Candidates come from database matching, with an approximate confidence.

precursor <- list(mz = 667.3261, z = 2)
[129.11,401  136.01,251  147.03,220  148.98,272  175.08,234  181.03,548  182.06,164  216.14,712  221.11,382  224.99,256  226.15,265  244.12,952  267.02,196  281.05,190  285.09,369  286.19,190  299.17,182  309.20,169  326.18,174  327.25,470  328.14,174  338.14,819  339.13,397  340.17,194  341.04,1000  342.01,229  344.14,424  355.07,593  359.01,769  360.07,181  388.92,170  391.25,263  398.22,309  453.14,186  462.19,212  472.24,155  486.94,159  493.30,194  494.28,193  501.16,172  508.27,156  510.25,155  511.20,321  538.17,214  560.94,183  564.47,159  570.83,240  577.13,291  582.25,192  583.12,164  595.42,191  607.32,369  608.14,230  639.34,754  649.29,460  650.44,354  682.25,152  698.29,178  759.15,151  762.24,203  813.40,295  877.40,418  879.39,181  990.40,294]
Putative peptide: SQQLDSNVAM(ox)PK (0.99)
Precursor error: +2.5 ppm | Explained intensity: 27% | From protein: Gem-associated protein 2 (Gemin2, Q9CQQ4) | Species: Mus musculus | Order not fixed by the main ion series: S1-Q2, N7-V8
Matched peaks: y2+ 244.12, y6++ 338.14, b2+ 216.14, b3+ 344.14, y8+ 877.40, y1-H2O+ 129.11, y9+ 990.40, y2-H2O+ 226.15, y3+ 391.25, y1+ 147.03, y4+ 462.19, y7+ 762.24, b3-H2O+ 326.18

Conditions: This one is from Mus musculus. Conditions of this sample: material: spinal cord lysate; extract: SDS-PAGE gel slice, in-gel trypsin digest. Mass spectrometer used: Orbitrap Fusion Lumos. Fragment tolerance: 0.5 m/z.